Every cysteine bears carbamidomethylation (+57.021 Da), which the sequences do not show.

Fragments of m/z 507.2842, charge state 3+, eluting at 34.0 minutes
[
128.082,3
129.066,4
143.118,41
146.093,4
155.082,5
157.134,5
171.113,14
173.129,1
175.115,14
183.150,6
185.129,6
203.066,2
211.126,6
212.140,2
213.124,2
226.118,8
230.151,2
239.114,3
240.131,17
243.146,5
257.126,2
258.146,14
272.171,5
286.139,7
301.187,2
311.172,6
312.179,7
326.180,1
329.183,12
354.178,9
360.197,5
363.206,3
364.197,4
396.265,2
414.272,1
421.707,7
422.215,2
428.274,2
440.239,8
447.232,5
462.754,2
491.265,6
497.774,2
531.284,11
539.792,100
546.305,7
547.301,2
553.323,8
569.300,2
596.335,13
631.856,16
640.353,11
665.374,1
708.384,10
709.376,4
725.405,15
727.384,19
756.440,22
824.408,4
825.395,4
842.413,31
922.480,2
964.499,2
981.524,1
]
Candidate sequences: {"GSIALPGAQPAERPR": "firm, 99%"}
Mods: none
Chemical formula: C65H110N22O20
Backbone bonds with an ion: 9 of 14
Neutral mass: 1518.831 Da
Stretches of unproven order: G1-I3, A8-Q9, P10-E12
Annotation: 129.066 = internal GA; 155.082 = internal PG; 157.134 = internal IA-CO; 175.115 = y1+; 185.129 = internal IA; 226.118 = internal QP; 230.151 = a3+; 240.131 = b3-H2O+; 257.126 = internal GAQ; 258.146 = b3+; 272.171 = y2+; 301.187 = a4+; 311.172 = b4-H2O+; 329.183 = b4+; 354.178 = internal PGAQ; 363.206 = y6++; 428.274 = y3+; 462.754 = y8++; 491.265 = y9++; 531.284 = y10-NH3++; 539.792 = y10++; 596.335 = b7+; 631.856 = y12++; 708.384 = y6-NH3+; 725.405 = y6+; 964.499 = y9-NH3+; 981.524 = y9+

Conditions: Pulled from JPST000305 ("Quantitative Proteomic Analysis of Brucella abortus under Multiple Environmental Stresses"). The sample under study is from Brucella abortus. Sample details: strain: 104-M; material: cells. For digestion, trypsin was used. Recorded on Q Exactive.